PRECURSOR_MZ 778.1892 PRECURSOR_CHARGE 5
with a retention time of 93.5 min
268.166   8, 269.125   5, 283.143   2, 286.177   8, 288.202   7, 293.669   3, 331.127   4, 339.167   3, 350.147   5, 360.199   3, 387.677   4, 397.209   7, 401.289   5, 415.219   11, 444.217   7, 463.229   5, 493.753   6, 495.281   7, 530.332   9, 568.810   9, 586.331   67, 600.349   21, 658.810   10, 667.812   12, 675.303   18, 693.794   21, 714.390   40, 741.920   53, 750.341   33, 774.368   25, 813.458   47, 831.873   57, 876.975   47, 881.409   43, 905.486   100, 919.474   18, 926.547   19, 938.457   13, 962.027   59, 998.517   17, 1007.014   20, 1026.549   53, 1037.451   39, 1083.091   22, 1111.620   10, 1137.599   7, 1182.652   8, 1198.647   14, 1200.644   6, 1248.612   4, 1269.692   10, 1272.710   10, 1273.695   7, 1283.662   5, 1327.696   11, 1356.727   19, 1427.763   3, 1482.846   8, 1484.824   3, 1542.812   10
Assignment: TRDDSADYIPHDIYVIGTQEDPLGEKEWLELLR
Match probability: 0.90
Competing matches: n/a
Formula: C173H264N44O58 | Precursor mass error: +0.9 ppm | Bonds covered: 11 of 32 | Organism: Mus musculus | Order taken from the database: T1-I9, P10-D12, G17-D21, P22-L23, G24-L29, L32-R33
Assignments:
268.166	internal PLG
288.202	y2
350.147	internal PHD
397.209	internal PLGE
401.289	y3
463.229	internal IPHD
530.332	y4
693.794	b12 2+
741.920	y12 2+
750.341	b13 2+
831.873	b14 2+
881.409	b15 2+
919.474	y15-NH3 2+
998.517	y17-NH3 2+
1007.014	y17 2+
1037.451	b9
1198.647	y9-NH3
1272.710	y10
1482.846	y12

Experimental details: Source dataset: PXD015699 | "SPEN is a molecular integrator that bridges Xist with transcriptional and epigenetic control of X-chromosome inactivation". The biological material was derived from Mus musculus. Conditions of this sample: material: nuclear extract; extract: GFP-trap immunoprecipitate. The digestion used trypsin. Fragmentation was carried out by HCD, with Q Exactive HF-X as the instrument.